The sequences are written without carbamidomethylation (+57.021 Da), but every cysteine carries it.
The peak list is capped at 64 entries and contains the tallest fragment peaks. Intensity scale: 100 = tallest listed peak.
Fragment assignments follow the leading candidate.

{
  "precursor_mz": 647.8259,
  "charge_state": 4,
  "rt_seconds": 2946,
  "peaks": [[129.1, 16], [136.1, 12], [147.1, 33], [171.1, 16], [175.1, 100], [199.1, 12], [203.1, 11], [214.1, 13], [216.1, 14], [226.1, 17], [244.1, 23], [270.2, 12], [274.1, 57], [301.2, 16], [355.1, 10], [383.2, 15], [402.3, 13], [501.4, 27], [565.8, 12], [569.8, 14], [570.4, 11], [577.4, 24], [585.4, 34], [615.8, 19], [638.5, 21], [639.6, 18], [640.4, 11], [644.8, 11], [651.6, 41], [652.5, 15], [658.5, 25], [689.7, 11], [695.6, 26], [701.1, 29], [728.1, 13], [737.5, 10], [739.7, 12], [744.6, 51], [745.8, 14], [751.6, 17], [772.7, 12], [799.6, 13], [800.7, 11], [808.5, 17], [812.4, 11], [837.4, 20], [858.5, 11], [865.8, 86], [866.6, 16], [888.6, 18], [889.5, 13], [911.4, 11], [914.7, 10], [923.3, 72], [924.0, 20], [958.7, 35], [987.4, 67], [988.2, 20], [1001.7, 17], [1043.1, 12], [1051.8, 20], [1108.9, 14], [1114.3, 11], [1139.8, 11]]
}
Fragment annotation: 136.1 = immonium Y | 147.1 = a1 | 175.1 = y1 or b1 | 214.1 = y2-H2O | 274.1 = b2 | 355.1 = b3-H2O | 402.3 = y4 | 501.4 = y5 | 638.5 = y6 | 651.6 = y11++ | 701.1 = y12++ | 739.7 = y21+++ | 744.6 = y13++ | 751.6 = y7 | 772.7 = y22+++ | 808.5 = y14++ | 837.4 = y15++ | 865.8 = y16++ | 888.6 = y8 | 889.5 = y8 iso1 | 923.3 = y17++ | 958.7 = y18++ | 987.4 = y19++ | 1001.7 = y9 | 1051.8 = y20++ | 1108.9 = y21++
Putative IDs:
1) [Carbamyl]-MVVNEGADGGQSVYHIHLHVLGGR - 0.50
Neutral mass: 2587.274 Da

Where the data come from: Sample source (organism): Mus musculus. The peptides come from proteins digested with trypsin. Spectra were acquired by HCD fragmentation; the instrument was Orbitrap Fusion ETD. Low-resolution MS/MS; allow 0.5 m/z on fragment masses.